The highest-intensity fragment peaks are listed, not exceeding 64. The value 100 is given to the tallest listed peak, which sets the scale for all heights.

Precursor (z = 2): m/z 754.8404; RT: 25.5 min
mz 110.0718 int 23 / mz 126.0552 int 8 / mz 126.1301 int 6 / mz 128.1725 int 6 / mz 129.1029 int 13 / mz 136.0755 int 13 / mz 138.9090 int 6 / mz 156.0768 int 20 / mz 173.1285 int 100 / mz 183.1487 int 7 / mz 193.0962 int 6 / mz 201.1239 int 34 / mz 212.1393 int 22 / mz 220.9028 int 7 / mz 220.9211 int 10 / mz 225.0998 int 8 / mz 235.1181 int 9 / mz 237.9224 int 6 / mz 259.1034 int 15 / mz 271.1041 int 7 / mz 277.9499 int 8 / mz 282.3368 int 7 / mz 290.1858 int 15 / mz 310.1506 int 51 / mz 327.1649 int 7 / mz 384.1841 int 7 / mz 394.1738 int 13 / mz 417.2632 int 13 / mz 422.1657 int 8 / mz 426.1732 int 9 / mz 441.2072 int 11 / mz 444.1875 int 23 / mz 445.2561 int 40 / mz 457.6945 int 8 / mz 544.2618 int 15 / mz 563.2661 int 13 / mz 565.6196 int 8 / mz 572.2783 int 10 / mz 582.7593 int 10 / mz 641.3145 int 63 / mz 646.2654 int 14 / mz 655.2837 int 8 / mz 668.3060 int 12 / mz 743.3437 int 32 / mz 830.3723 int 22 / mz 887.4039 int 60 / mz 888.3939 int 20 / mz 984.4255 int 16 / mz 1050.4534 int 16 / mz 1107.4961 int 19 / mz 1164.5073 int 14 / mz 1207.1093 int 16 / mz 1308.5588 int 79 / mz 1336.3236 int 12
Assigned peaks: 444.1875 y5, 572.2783 y6 +K, 743.3437 y9 +GGG, 830.3723 y10 +S, 887.4039 y11 +G, 1050.4534 y12 +Y, 1107.4961 y13 +G, 1164.5073 y14 +G, 582.7593 y14++, 1308.5588 y16 +SG, 201.1239 b2 +SI, 426.1732 y5-H2O, 668.3060 y8-H2O, 646.2654 y16-NH3++, 327.1649 b4-H2O, 384.1841 b5-H2O, 441.2072 b6-H2O, 173.1285 a2, 225.0998 int HS, 259.1034 int SGGG, 110.0718 imm. H, 136.0755 imm. Y
Likeliest peptide: SISGGGYGSGGGKHSSGG
P(correct): 99%
PTMs: none
Chemical formula: C60H93N21O25
Precursor error: +0.7 ppm
Explained intensity: 54%
Bonds covered: 9 of 17
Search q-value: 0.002
Source protein: Keratin, type II cytoskeletal 2 epidermal (KRT2, P35908)
Species: Homo sapiens

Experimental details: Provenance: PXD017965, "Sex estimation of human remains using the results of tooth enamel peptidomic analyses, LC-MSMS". Origin (species): Homo sapiens. Conditions of this sample: material: tooth enamel (archaeological remains). The peptides were measured without protease digestion. Data were collected on Q Exactive.